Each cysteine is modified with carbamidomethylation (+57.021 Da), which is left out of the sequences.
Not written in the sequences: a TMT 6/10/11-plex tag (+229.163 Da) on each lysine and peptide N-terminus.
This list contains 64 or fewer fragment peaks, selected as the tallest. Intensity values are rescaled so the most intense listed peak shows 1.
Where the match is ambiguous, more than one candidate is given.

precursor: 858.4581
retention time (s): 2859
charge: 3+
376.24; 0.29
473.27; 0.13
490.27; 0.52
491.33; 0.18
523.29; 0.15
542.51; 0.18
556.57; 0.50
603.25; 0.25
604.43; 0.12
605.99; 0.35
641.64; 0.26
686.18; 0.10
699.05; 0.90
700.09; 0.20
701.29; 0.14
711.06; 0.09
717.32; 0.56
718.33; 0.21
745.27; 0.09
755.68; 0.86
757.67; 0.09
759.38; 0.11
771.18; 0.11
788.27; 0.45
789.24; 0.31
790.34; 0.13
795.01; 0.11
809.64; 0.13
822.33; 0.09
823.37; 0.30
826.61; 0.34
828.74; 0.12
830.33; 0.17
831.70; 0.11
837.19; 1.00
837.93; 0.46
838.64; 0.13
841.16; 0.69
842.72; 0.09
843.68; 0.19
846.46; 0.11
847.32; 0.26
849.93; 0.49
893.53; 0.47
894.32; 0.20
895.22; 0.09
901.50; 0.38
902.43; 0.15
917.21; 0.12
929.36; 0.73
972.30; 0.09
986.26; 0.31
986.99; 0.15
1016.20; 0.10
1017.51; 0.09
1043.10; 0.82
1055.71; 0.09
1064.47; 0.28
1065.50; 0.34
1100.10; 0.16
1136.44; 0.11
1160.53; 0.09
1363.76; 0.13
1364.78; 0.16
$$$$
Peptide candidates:
* AGASCPSGGHVADIYLANINK (prob. 0.99)
Chemical formula: C106[13C]8H183N29[15N]2O34S | Precursor mass error: +2.0 ppm | Matched intensity: 52% | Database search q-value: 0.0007
Matched peaks: 837.19 is b15(2+) | 699.05 is b13(2+) | 755.68 is b14(2+) | 929.36 is b17(2+) | 717.32 is y4 | 490.27 is y2 | 556.57 is b10(2+) | 893.53 is b16(2+) | 788.27 is y5 | 901.50 is y6 | 605.99 is b11(2+) | 986.26 is b18(2+) | 376.24 is y1 | 1064.47 is y7 | 603.25 is y3 | 718.33 is y4 isotope | 491.33 is y2 isotope | 902.43 is y6 isotope | 1363.76 is y10 | 917.21 is b8 | 604.43 is y3 isotope | 745.27 is a6 | 1160.53 is y8-NH3

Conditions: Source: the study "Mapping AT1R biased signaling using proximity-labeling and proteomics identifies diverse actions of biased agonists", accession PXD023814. Organism of origin: Homo sapiens. The study maps proteins near the angiotensin II type 1 receptor (AT1R) after stimulation with six ligands of different bias (full agonist, partial agonist, G protein-biased and beta-arrestin-biased agonists) at 90 s, 10 min and 60 min, using APEX peroxidase proximity labeling in receptor-overexpressing cells. Biotinylated proteins were enriched and quantified by multiplexed TMT proteomics, with four independent experiments per time point. Recorded for this sample: material: cells (streptavidin-enriched proximity-labeled proteins); genotype: doxycycline-inducible AT1R-APEX overexpression; extract: biotin-streptavidin enrichment; method: TMT multiplexed labeling, Orbitrap. The sample was digested using trypsin. Method used for fragmentation: CID. MS2 resolution: low (0.5 m/z tolerance).